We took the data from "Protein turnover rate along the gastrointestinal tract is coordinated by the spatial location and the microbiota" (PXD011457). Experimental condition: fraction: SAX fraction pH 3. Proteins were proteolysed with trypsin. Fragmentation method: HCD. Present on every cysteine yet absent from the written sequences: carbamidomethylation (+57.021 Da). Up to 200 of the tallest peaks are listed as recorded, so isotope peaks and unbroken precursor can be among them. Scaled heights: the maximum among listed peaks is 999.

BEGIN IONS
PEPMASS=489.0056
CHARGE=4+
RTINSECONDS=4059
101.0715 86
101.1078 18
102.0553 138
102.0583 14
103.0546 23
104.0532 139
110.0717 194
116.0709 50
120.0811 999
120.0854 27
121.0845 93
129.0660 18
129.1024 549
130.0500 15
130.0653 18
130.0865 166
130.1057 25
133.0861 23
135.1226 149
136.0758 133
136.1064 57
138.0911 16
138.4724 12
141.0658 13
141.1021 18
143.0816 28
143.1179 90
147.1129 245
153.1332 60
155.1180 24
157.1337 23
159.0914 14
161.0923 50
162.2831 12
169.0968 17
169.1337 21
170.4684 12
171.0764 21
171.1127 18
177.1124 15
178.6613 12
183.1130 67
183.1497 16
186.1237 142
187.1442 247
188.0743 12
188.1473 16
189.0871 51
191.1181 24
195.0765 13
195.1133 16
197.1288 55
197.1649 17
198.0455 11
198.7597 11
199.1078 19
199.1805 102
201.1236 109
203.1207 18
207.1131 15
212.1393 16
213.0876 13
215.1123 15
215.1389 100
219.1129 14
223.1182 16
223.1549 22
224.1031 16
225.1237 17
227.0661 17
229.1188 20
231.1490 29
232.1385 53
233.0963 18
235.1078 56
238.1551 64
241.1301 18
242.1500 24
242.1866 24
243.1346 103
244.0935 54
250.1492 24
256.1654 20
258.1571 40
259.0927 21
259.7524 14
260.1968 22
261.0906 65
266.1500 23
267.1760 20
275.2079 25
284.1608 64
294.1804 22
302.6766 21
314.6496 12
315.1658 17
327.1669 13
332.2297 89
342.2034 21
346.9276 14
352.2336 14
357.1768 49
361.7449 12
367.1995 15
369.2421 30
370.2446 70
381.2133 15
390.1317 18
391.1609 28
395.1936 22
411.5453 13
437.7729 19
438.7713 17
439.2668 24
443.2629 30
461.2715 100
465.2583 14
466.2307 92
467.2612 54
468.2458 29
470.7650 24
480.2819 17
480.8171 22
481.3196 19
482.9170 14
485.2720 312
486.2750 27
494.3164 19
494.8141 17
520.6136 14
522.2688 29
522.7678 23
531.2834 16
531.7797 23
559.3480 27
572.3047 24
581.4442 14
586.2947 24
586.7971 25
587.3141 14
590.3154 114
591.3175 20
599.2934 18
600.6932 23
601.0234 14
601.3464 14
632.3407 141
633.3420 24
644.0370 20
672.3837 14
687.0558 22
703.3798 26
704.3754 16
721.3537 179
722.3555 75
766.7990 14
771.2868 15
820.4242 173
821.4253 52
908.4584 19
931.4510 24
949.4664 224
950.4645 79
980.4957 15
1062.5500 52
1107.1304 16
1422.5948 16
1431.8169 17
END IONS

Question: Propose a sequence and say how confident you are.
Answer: {"KLQDFASTIEVMEEGKK": 0.99}

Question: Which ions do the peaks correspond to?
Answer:
- 101.0715: imm Q
- 101.1078: a_1
- 102.0553: imm E
- 104.0532: imm M
- 120.0811: imm F
- 121.0845: imm F+i
- 129.1024: y_1-18
- 130.0865: y_1-17
- 147.1129: y_1
- 161.0923: ST-28 internal
- 171.0764: ST-18 internal
- 177.1124: b_3-17^2
- 186.1237: GK internal
- 187.1442: TI-28 internal
- 188.1473: TI-28 internal+i
- 189.0871: ST internal
- 191.1181: FA-28 internal
- 197.1288: TI-18 internal
- 201.1236: EV-28 internal
- 215.1389: TI internal
- 219.1129: FA internal
- 225.1237: IE-18 internal
- 229.1188: EV internal
- 233.0963: ME-28 internal
- 242.1500: LQ internal
- 242.1866: b_2
- 243.1346: IE internal
- 244.0935: QD internal
- 259.0927: EE internal
- 261.0906: ME internal
- 275.2079: y_2
- 315.1658: EGK internal
- 332.2297: y_3
- 342.2034: IEV internal
- 352.2336: b_3-18
- 357.1768: LQD internal
- 370.2446: b_3
- 390.1317: MEE internal
- 391.1609: QDF internal
- 443.2629: y_4-18
- 461.2715: y_4
- 466.2307: y_8-18^2
- 467.2612: b_4-18
- 468.2458: b_4-17
- 485.2720: b_4
- 486.2750: b_4+i
- 531.7797: y_9^2
- 572.3047: y_5-18
- 590.3154: y_5
- 591.3175: y_5+i
- 632.3407: b_5
- 633.3420: b_5+i
- 703.3798: b_6
- 721.3537: y_6
- 722.3555: y_6+i
- 820.4242: y_7
- 821.4253: y_7+i
- 931.4510: y_8-18
- 949.4664: y_8
- 950.4645: y_8+i
- 1062.5500: y_9

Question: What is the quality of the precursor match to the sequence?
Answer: The mass error is +0.4 ppm, as the calculated m/z is 489.0054.